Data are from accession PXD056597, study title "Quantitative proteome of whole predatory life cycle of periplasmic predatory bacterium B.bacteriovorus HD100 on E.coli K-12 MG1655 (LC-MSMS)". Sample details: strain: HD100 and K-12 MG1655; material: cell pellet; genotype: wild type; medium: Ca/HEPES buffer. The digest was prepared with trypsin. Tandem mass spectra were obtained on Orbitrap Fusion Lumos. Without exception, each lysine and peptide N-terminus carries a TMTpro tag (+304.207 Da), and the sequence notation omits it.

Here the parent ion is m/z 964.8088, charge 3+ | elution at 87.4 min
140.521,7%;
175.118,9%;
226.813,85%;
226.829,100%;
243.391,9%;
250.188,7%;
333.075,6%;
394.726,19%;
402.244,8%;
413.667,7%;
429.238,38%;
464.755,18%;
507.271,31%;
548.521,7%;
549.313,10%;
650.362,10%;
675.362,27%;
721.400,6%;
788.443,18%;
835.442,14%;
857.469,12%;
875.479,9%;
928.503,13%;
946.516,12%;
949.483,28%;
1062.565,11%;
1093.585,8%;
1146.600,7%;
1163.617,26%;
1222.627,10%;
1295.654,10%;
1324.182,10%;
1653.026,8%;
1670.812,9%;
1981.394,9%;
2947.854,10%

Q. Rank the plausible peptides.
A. SDPALSAFEFDNMTINNATFQVR
Assignment confidence: confident, 99%

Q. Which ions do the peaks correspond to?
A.
y1 175.118
y3 402.244
y4 549.313
y5 650.362
y6 721.400
y7 835.442
y8 949.483
y9 1062.565
y10 1163.617
b2 507.271
b4 675.362
b5 788.443
b6 875.479
b7 946.516
b8 1093.585
b9 1222.627
b6-H2O 857.469
b7-H2O 928.503